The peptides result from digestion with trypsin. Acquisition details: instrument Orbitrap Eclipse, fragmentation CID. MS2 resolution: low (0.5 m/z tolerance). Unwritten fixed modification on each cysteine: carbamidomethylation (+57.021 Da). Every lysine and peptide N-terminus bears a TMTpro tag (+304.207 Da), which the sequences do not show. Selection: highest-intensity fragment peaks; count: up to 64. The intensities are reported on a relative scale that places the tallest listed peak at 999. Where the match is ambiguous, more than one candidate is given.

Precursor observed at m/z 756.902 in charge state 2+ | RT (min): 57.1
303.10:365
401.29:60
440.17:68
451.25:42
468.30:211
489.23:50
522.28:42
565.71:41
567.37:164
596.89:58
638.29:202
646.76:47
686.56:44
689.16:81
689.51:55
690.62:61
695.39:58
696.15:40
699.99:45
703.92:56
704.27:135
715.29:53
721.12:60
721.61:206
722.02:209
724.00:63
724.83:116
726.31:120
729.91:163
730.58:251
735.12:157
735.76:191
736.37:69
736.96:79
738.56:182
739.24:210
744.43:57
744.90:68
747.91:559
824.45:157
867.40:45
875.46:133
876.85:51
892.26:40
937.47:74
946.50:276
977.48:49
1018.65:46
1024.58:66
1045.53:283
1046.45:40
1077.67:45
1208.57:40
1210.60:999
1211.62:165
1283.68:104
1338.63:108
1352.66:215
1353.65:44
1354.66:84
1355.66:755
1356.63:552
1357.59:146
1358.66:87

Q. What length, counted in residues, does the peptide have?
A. A total of 12 residues.

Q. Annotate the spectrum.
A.
303.10: y(3)
468.30: b(1)
489.23: y(5)
567.37: b(2)
638.29: b(3)
695.39: b(4)
747.91: p-H2O^2+
824.45: b(5)
875.46: y(9)
937.47: b(6)
946.50: y(10)
1024.58: b(7)
1045.53: y(11)
1046.45: y(11) iso1
1077.67: b(8)-H2O
1210.60: b(9)
1211.62: b(9) iso1
1338.63: b(11)

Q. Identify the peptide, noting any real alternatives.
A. YVAGELSADGAR 99%

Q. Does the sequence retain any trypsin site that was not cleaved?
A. None present.